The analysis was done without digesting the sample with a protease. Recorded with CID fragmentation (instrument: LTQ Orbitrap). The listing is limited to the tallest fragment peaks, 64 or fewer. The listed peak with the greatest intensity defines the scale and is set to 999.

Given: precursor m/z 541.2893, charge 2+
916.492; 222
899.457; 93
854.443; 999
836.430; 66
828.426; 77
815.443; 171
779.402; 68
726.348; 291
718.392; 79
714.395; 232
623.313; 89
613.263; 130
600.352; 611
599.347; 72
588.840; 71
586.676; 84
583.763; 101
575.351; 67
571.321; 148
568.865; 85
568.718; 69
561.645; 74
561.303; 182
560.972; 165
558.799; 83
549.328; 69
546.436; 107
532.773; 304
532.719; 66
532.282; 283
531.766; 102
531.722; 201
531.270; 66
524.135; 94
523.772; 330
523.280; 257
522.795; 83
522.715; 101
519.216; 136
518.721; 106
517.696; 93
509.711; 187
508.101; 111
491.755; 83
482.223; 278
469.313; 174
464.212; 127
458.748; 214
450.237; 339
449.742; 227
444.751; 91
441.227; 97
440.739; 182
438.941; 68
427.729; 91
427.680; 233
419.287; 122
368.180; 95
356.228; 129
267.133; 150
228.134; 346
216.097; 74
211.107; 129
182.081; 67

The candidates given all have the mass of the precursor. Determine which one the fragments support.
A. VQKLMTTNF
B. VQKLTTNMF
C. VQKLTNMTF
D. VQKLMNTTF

D; VQKLMNTTF.

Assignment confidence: 0.99
Peak assignments: 211.107 b2-17; 216.097 int NT; 228.134 b2; 267.133 y2; 356.228 b3; 368.180 y3; 427.729 y7(2+); 449.742 b8-18(2+); 450.237 b8-17(2+); 458.748 b8(2+); 464.212 y4-18; 469.313 b4; 482.223 y4; 491.755 y8(2+); 532.282 prec-18(2+); 532.773 prec-17(2+); 600.352 b5; 613.263 y5; 714.395 b6; 726.348 y6; 815.443 b7; 836.430 y7-18; 854.443 y7; 899.457 b8-17; 916.492 b8